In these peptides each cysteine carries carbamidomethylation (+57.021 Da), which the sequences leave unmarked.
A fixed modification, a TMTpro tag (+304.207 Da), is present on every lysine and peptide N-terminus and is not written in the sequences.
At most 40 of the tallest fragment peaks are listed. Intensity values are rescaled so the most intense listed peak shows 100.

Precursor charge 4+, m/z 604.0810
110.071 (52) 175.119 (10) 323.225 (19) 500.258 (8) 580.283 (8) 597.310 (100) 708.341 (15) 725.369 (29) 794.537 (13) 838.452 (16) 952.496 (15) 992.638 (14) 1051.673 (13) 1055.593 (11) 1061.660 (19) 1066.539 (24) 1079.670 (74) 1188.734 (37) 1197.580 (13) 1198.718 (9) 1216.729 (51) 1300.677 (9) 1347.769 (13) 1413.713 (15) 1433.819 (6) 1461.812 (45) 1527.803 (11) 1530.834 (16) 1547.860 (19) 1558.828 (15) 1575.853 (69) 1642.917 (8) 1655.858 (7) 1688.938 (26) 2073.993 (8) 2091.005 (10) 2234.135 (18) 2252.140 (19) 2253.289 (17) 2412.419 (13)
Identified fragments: y1+ +R = 175.119, y4+ +SHT = 500.258, y5+ +P = 597.310, y6+ +Q = 725.369, y7+ +L = 838.452, y8+ +N = 952.496, y9+ +N = 1066.539, y10+ +M = 1197.580, b2+ +GK = 794.537, b4+ +PT = 992.638, b5+ +S = 1079.670, b6+ +H = 1216.729, b7+ +M = 1347.769, b8+ +N = 1461.812, b9+ +N = 1575.853, b10+ +L = 1688.938, y5-NH3+ = 580.283, y6-NH3+ = 708.341, b5-H2O+ = 1061.660, b6-H2O+ = 1198.718, b9-NH3+ = 1558.828, a5+ = 1051.673, a6+ = 1188.734, a8+ = 1433.819, a9+ = 1547.860, immonium H = 110.071
Best candidate: GKPTSHMNNLQPSHTR (near certain)
PTMs: only the fixed ones
Elemental formula: C90[13C]14H171N29[15N]4O30S
Error: +0.3 ppm
Bonds covered: 11 of 15
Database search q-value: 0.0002
Source protein: NADH-ubiquinone oxidoreductase chain 4 (Nd4, A7XYB9)
Residues the ladder does not order: G1-K2, P3-T4, S13-T15

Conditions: Source organism: Rattus norvegicus. Experimental condition: material: hippocampus; time: aged (70 weeks old at start); tmt mix: ethanol gavage and water gavage rats; fraction: 12. Proteolytic enzyme: trypsin. What were the spectra measured on? Q Exactive HF.